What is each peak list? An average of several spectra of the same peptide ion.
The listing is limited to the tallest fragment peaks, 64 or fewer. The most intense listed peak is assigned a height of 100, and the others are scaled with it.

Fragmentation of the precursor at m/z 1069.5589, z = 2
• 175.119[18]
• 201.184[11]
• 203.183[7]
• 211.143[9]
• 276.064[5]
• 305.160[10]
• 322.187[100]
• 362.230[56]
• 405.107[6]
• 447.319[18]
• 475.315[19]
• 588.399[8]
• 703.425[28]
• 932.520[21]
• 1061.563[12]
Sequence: [iTRAQ8plex]-GILDVC[Carbamidomethyl]DEPLVSVDFR
Certainty: 99%
Backbone bonds with an ion: 8 of 15
Fragment matches: 175.119 y1 | 322.187 y2 | 932.520 y8 | 1061.563 y9 | 362.230 b1 | 475.315 b2 | 588.399 b3 | 703.425 b4 | 305.160 y2-NH3 | 447.319 a2 | 211.143 int. PL | 276.064 int. C[Carbamidomethyl]D | 405.107 int. C[Carbamidomethyl]DE

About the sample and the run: Sample species: Arabidopsis thaliana. Which fragmentation method? HCD.